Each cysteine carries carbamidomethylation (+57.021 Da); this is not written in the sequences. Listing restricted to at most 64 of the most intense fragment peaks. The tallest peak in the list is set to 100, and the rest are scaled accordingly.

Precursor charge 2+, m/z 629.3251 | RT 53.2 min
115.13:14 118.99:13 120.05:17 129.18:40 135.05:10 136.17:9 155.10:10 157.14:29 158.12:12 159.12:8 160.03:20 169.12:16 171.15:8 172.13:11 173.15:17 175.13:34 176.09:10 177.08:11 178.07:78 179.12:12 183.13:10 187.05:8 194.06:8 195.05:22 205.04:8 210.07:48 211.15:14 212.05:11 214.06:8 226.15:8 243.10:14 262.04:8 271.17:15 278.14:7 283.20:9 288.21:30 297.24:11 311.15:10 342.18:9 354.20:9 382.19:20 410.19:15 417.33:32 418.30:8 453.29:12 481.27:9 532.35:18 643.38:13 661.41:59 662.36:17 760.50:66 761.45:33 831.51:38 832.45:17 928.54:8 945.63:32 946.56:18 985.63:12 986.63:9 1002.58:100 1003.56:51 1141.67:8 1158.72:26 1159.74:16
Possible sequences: {"VGVGNAVEDELR": "99%"}
Modifications: none; Chemical formula: C52H88N16O20; Precursor mass error: -0.3 ppm; Share of listed intensity explained: 56%; Backbone bonds with an ion: 11 of 11; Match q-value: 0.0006; Precursor neutral mass: 1256.636 Da; Termini: one end was not made by the enzyme; Order not shown by the fragments: none
Labelled peaks:
ion	m/z
y1+	175.13
y2+	288.21
y3+	417.33
y4+	532.35
y5+	661.41
y6+	760.50
y7+	831.51
y8+	945.63
y9+	1002.58
y11+	1158.72
b2+	157.14
y5-H2O+	643.38
y8-NH3+	928.54
y11-NH3+	1141.67
b5-NH3+	410.19
b6-NH3+	481.27
a2+	129.18
y3+ 13C	418.30
y5+ 13C	662.36
y6+ 13C	761.45
y7+ 13C	832.45
y8+ 13C	946.56
y9+ 13C	1003.56
y11+ 13C	1159.74

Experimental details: Proteolysis: trypsin. Fragmentation type: HCD. The fragment scans are low resolution (about ±0.5 m/z).